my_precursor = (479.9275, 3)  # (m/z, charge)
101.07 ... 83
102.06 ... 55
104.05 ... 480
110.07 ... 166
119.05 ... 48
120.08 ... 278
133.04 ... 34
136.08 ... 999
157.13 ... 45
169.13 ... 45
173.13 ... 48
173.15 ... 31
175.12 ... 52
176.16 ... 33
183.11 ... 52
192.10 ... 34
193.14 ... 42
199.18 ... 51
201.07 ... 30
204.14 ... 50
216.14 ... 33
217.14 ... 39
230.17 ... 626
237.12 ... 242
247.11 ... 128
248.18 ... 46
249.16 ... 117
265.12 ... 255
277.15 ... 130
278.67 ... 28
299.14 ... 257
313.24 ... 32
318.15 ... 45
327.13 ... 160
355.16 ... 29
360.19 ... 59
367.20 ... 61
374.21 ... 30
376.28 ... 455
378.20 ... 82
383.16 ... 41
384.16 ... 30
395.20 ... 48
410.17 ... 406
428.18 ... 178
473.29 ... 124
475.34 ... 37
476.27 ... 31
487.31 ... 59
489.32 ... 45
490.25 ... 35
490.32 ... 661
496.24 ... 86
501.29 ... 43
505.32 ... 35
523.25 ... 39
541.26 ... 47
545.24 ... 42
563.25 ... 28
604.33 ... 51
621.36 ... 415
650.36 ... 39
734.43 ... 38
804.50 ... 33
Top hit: YYTYLIMNK(tmt)
Conf.: almost certain
Modifications: a TMT 6/10/11-plex tag on K9
Theoretical neutral mass: 1436.7577 Da
Precursor error: +2.1 ppm
Intensity explained: 72%
Backbone bonds with an ion: 5 of 8
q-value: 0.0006
Protein's organism: Canis lupus
Measured neutral mass: 1436.761 Da
Residues the ladder does not order: Y4-I6
Assignments: 104.05 M immonium | 136.08 Y immonium | 230.17 intact tag | 237.12 internal YT-CO | 247.11 internal YT-H2O | 249.16 internal YL-CO | 265.12 internal YT | 277.15 internal YL | 299.14 a2 | 327.13 b2 | 360.19 internal TYL-H2O | 376.28 y1 | 378.20 internal TYL | 410.17 b3-H2O | 428.18 b3 | 473.29 y2-NH3 | 490.32 y2 | 541.26 internal YTYL | 604.33 y3-NH3 | 621.36 y3

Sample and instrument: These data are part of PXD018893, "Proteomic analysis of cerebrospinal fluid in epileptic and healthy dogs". Taxonomy: Canis lupus familiaris. Cerebrospinal fluid proteomes of healthy dogs, dogs with idiopathic epilepsy with or without antiepileptic medication, and dogs with seizures due to structural brain abnormalities were compared. Individual samples were TMT-labelled and multiplexed with a pooled internal standard. Sample details: material: cerebrospinal fluid. The digestion used trypsin. The measurements were made on Q Exactive Plus.